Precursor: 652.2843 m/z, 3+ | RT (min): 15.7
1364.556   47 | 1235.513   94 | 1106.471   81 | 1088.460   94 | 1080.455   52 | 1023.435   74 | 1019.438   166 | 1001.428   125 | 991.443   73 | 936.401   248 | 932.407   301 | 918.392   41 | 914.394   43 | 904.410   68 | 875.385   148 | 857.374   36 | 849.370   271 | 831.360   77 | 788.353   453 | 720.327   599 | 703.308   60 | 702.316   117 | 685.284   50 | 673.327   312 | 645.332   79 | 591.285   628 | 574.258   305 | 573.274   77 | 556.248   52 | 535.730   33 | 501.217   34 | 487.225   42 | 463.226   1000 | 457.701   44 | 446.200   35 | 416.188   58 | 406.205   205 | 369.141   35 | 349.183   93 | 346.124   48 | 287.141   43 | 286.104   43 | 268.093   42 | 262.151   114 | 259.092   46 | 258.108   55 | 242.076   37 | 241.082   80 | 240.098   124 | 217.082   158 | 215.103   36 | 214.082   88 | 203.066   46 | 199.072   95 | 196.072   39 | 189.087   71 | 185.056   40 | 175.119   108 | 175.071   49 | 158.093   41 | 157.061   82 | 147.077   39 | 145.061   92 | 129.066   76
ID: DGSRASVDSGSSEEQGGSSR
Confidence: 0.99
Calculated mass: 1953.8260 Da
Intensity explained: 94%
Cleavages seen: 16 of 19
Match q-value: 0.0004
Source protein: Polymeric immunoglobulin receptor (PIGR, P01833)
Observed mass: 1953.831 Da
Termini: one end was not made by the enzyme
Ions assigned: 145.061 is a2 | 147.077 is int(SS-28) | 157.061 is int(SS-18) | 158.093 is y1-17 | 175.071 is int(SS) | 175.119 is y1 | 185.056 is int(DS-18) | 189.087 is int(SE-28) | 199.072 is int(SE-18) | 203.066 is int(DS) | 215.103 is int(VD) | 217.082 is int(SE) | 240.098 is int(EQ-18) | 241.082 is int(EE-18) | 242.076 is b3-18 | 258.108 is int(EQ) | 259.092 is int(EE) | 262.151 is y2 | 287.141 is y6-18^2 | 346.124 is int(SEE) | 349.183 is y3 | 406.205 is y4 | 416.188 is b4 | 446.200 is y5-17 | 457.701 is b10-18^2 | 463.226 is y5 | 487.225 is b5 | 501.217 is b11-18^2 | 556.248 is b6-18 | 573.274 is y6-18 | 574.258 is b6 | 591.285 is y6 | 645.332 is a7 | 673.327 is b7 | 702.316 is y7-18 | 720.327 is y7 | 788.353 is b8 | 831.360 is y8-18 | 849.370 is y8 | 857.374 is b9-18 | 875.385 is b9 | 904.410 is a10 | 914.394 is b10-18 | 918.392 is y9-18 | 932.407 is b10 | 936.401 is y9 | 991.443 is a11 | 1001.428 is b11-18 | 1019.438 is b11 | 1023.435 is y10 | 1080.455 is y11 | 1088.460 is b12-18 | 1106.471 is b12 | 1235.513 is b13 | 1364.556 is b14

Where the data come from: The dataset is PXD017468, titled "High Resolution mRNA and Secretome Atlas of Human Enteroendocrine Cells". The origin of the sample is Homo sapiens. Sample conditions: material: organoid conditioned medium; treatment: forskolin; dose: 10 µM; time: 24 h secretion after 5 days differentiation; extract: 10 kDa filtrate, endogenous peptides. The proteins had been digested by trypsin. Mass spectrometer: Q Exactive HF. Fragmentation method: HCD.